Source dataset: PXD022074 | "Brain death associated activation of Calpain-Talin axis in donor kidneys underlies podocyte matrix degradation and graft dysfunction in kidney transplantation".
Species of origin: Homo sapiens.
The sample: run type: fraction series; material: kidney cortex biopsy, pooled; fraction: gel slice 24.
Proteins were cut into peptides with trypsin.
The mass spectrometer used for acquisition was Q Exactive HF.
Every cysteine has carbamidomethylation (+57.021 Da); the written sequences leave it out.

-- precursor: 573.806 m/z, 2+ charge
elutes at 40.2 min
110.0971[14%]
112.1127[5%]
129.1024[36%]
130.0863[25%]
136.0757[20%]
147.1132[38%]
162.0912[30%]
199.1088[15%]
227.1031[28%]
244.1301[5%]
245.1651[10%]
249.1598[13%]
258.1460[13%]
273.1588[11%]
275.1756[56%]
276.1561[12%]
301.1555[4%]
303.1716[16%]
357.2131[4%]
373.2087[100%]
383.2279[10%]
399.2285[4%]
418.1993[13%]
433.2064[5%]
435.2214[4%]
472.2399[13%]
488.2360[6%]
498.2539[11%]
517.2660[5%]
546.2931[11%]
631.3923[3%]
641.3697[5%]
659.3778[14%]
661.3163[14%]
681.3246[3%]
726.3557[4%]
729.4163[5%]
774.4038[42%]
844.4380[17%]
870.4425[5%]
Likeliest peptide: [Delta:H(2)C(2)]-LYDKIDPEK, high, 85%
Modifications: an acetaldehyde adduct on the N-terminus | Backbone bonds with an ion: 7 of 8 | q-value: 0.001 | Protein's organism: Homo sapiens | Measured neutral mass: 1145.597 Da
Fragment assignments:
  112.1127 a1
  129.1024 y1-H2O
  130.0863 y1-NH3
  136.0757 imm(Y)
  147.1132 y1
  199.1088 internal PE-CO
  227.1031 internal PE
  244.1301 internal DK
  258.1460 y2-H2O
  275.1756 a2
  276.1561 y2
  303.1716 b2
  357.2131 internal DKI
  373.2087 y3
  418.1993 b3
  472.2399 internal DKID
  488.2360 y4
  546.2931 b4
  641.3697 b5-H2O
  659.3778 b5
  729.4163 y6
  774.4038 b6
  844.4380 y7